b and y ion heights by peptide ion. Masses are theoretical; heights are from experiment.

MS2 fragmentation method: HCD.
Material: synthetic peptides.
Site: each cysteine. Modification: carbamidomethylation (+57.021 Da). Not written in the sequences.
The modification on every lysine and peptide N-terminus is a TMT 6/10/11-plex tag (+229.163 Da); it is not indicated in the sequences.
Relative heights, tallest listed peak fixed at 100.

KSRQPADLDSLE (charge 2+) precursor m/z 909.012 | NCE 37
148.060 = 2 <y1>
261.145 = 3 <y2>
563.858 = 6 <b6^2>
587.428 = 7 <b1>
621.372 = 100 <b7^2>
674.460 = 2 <b2>
677.914 = 5 <b8^2>
735.427 = 80 <b9^2>
778.943 = 16 <b10^2>
830.561 = 2 <b3>
835.486 = 7 <b11^2>
1230.596 = 2 <y11>
1241.737 = 4 <b7>
1469.848 = 2 <b9>

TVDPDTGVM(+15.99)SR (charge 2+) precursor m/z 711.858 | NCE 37
175.119 = 25 <y1>
262.151 = 5 <y2>
331.218 = 19 <b1>
430.286 = 13 <b2>
545.313 = 100 <b3>
666.324 = 9 <y6>
757.393 = 32 <b5>
858.441 = 4 <b6>
878.404 = 16 <y8>
915.462 = 15 <b7>
1014.531 = 9 <b8>
1248.598 = 2 <b10>

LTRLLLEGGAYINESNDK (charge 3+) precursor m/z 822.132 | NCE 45
300.705 = 11 <b3^2>
343.254 = 28 <b1>
357.247 = 3 <b4^2>
376.276 = 100 <y1>
413.789 = 7 <b5^2>
444.302 = 8 <b2>
470.331 = 7 <b6^2>
491.303 = 22 <y2>
534.853 = 19 <b7^2>
563.363 = 18 <b8^2>
591.874 = 58 <b9^2>
600.403 = 12 <b3>
605.346 = 18 <y3>
627.393 = 41 <b10^2>
692.378 = 36 <y4>
708.924 = 15 <b11^2>
713.487 = 3 <b4>
821.420 = 11 <y5>
822.488 = 11 <b13^2>
826.571 = 6 <b5>
935.463 = 17 <y6>
1048.547 = 5 <y7>
1068.698 = 16 <b7>
1125.719 = 4 <b8>
1182.741 = 19 <b9>
1253.778 = 20 <b10>
1416.841 = 7 <b11>

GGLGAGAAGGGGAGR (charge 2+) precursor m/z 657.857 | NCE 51
175.119 = 60 <y1>
232.140 = 11 <y2>
287.192 = 38 <b1>
303.178 = 7 <y3>
344.213 = 61 <b2>
360.199 = 8 <y4>
417.220 = 9 <y5>
457.297 = 30 <b3>
474.242 = 9 <y6>
514.319 = 68 <b4>
531.263 = 12 <y7>
585.356 = 32 <b5>
602.300 = 8 <y8>
642.377 = 100 <b6>
673.338 = 3 <y9>
713.414 = 41 <b7>
730.359 = 8 <y10>
784.451 = 6 <b8>
801.396 = 3 <y11>
841.473 = 3 <b9>
858.418 = 7 <y12>
898.494 = 2 <b10>
955.516 = 2 <b11>
971.502 = 2 <y13>
1012.537 = 2 <b12>
1028.523 = 2 <y14>

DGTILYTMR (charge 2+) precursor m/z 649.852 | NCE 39
175.119 = 100 <y1>
306.159 = 14 <y2>
345.197 = 38 <b1>
402.219 = 9 <b2>
407.207 = 9 <y3>
503.266 = 50 <b3>
570.270 = 10 <y4>
616.350 = 97 <b4>
683.354 = 13 <y5>
729.434 = 88 <b5>
796.439 = 8 <y6>
892.498 = 29 <b6>
897.486 = 4 <y7>
954.508 = 55 <y8>
993.545 = 13 <b7>